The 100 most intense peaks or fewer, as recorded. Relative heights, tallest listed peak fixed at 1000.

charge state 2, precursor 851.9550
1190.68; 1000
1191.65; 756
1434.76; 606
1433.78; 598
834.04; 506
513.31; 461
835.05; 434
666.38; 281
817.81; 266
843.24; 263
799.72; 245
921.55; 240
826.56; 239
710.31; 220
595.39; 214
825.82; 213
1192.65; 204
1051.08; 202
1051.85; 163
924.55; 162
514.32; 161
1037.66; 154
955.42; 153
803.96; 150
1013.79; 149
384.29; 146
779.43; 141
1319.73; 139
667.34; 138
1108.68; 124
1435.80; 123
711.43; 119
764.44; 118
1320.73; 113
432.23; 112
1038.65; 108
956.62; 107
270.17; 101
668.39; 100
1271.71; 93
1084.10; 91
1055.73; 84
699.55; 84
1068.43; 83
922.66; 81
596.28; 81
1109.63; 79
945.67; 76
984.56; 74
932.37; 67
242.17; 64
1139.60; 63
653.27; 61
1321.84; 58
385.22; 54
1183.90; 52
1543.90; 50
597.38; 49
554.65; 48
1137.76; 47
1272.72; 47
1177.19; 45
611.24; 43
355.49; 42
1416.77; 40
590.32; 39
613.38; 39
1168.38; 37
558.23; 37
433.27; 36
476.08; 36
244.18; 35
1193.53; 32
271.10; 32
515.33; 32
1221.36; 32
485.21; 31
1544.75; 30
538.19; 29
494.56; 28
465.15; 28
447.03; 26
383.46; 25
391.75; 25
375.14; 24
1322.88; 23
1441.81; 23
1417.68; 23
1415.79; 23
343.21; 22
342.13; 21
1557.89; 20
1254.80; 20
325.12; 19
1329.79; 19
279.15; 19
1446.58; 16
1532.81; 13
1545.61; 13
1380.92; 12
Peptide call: (+57.02)-IVNEPTAAAIAYGLDK (very likely, 90%)
Chemical formula: C76H123N19O25
Protein: Endoplasmic reticulum chaperone BiP (KAR2, P16474)
Identified fragments: y3 375.14; y4 432.23; y5 595.39; y6 666.38; y7 779.43; y9 921.55; y12 1190.68; y13 1319.73; y14 1433.78; y15 1532.81; b2 270.17; b3 384.29; b4 513.31; b6 711.43; b9 924.55; b10 1037.66; b11 1108.68; b12 1271.71; b14 1441.81; y2-18 244.18; y14-18 1415.79; y14-17 1416.77; b7-18 764.44; a2 242.17; parent-18^2 843.24; b3 M+1 385.22; y4 M+1 433.27; b4 M+1 514.32; y5 M+1 596.28; y6 M+1 667.34; y9 M+1 922.66; b10 M+1 1038.65; b11 M+1 1109.63; y12 M+1 1191.65; b12 M+1 1272.72; y13 M+1 1320.73; y14-17 M+1 1417.68; y14 M+1 1434.76

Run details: The material is from Saccharomyces cerevisiae. Sample details: material: Snf2-GFP affinity purification; extract: GFP nanobody pull-down, in-gel trypsin digest. Protease for the digest: trypsin. Measurements were performed with Orbitrap Fusion as the instrument. The fragment scans are low resolution (about ±0.5 m/z).